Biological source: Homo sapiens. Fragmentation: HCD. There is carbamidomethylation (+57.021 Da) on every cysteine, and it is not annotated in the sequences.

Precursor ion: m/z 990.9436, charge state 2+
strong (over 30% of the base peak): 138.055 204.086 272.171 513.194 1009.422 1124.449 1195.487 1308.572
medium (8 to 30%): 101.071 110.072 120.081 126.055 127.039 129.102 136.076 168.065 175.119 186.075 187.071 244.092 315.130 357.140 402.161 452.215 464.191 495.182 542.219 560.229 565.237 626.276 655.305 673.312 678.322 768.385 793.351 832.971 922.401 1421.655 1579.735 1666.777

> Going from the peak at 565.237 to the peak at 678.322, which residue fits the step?
Taking the difference yields 113.085, in agreement with leucine or isoleucine (L/I), residue mass 113.084.

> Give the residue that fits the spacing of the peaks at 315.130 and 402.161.
They sit 87.031 apart, and that matches serine (S) (residue mass 87.032).

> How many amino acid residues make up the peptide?
It has 18 residues.

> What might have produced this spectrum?
1. ADQSGTLLADSEDITREC | secure, 99%

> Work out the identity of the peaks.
{"1195.49": "y(10)", "1308.57": "y(11)", "1124.45": "y(9)", "1009.42": "y(8)", "101.07": "imm Q", "1421.66": "y(12)", "655.31": "b(7)-H2O", "565.24": "y(4)", "678.32": "y(5)", "793.35": "y(6)", "542.22": "b(6)-H2O", "315.13": "b(3)", "768.39": "b(8)-H2O", "464.19": "y(3)", "673.31": "b(7)", "1579.74": "y(14)", "244.09": "internal DQ", "187.07": "b(2)", "560.23": "b(6)", "402.16": "b(4)"}